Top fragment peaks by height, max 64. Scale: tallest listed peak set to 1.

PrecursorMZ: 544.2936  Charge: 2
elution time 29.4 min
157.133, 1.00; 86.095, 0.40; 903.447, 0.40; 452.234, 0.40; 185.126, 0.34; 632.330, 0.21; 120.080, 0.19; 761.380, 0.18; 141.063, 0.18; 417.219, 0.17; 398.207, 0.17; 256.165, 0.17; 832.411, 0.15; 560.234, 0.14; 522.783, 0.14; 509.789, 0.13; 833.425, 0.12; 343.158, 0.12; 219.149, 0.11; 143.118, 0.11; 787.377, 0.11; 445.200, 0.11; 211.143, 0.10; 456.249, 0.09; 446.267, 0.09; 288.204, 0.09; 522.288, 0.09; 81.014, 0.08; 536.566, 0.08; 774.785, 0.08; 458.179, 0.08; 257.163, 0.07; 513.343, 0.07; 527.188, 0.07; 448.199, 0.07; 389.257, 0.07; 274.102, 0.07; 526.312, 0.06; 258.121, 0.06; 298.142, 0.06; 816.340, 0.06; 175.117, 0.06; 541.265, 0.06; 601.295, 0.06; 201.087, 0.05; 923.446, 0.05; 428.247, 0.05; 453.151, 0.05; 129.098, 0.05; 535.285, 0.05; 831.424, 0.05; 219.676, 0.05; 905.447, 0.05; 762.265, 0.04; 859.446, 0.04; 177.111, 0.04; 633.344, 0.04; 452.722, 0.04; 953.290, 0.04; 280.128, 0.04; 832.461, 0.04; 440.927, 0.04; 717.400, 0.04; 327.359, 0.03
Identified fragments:
* 86.095 = Imm-L/I
* 157.133 = a2
* 175.117 = y1
* 185.126 = b2
* 201.087 = int. AE
* 256.165 = b3
* 288.204 = y2
* 389.257 = y3
* 428.247 = a5
* 446.267 = y4
* 452.234 = y9(2+)
* 456.249 = b5
* 535.285 = p-18(2+)
* 632.330 = y6
* 761.380 = y7
* 832.411 = y8
* 903.447 = y9
Peptide call: AIAAEGEGTLR (confidence 99%)
Modified residues: none | Calculated monoisotopic mass: 1086.5669 Da | Intensity explained: 50% | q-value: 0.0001 | Observed mass: 1086.573 Da

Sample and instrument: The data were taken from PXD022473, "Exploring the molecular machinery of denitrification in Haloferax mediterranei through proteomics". Sample organism: Haloferax mediterranei ATCC 33500. Sample details: strain: R-4 (ATCC 33500); material: membrane fraction (detergent micelles); genotype: wild type; treatment: anaerobic with 50 mM nitrate (denitrifying); time: 6 days anaerobic incubation; medium: 20% salt water with 0.5% yeast extract; extract: Triton X-100 solubilised membrane proteins; method: reversed-phase peptide LC, positive ESI QTOF, Auto MS/MS. Peptides were generated by digestion with trypsin. Peptides were fragmented with CID.